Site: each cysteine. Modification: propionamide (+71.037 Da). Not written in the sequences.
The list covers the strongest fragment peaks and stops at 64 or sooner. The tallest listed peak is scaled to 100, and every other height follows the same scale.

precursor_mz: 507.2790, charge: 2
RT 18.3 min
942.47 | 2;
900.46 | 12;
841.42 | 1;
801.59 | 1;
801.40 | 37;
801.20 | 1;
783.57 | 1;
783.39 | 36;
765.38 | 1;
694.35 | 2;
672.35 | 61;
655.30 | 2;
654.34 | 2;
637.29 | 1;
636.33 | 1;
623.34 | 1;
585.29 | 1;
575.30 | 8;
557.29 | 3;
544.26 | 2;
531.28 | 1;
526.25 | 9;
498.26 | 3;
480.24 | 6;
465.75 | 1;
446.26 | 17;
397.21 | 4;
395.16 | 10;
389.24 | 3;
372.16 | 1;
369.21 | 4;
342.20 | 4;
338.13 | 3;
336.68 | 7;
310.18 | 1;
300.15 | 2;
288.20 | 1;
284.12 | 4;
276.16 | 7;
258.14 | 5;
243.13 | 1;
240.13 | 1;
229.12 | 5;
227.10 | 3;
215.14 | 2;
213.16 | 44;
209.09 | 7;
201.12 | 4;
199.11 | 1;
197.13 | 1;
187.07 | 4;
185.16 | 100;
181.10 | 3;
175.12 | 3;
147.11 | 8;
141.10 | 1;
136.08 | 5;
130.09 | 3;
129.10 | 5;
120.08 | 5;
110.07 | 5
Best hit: LVEPEGLEK
Chance of being right: 0.99
Molecular formula: C45H76N10O16
Mass error: -0.6 ppm
Explained intensity: 84%
Order taken from the database: none
Explained peaks: 129.10 [y1-H2O], 130.09 [y1-NH3], 147.11 [y1], 185.16 [a2], 187.07 [internal EG], 199.11 [internal EP-CO], 201.12 [internal VE-CO], 209.09 [internal EP-H2O], 213.16 [b2], 215.14 [internal LE-CO], 227.10 [internal EP], 229.12 [internal VE], 243.13 [internal LE], 258.14 [y2-H2O], 276.16 [y2], 284.12 [internal PEG], 300.15 [internal EGL], 336.68 [y6++], 342.20 [b3], 389.24 [y3], 397.21 [internal PEGL], 446.26 [y4], 526.25 [internal PEGLE], 557.29 [y5-H2O], 575.30 [y5], 654.34 [y6-H2O], 672.35 [y6], 783.39 [y7-H2O], 801.40 [y7], 900.46 [y8]

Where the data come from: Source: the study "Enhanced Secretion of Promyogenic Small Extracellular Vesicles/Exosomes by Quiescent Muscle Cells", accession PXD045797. In terms of species, the sample is from Mus musculus. The protease here was trypsin. For these measurements the instrument was Orbitrap Exploris 240 and fragmentation was done by HCD.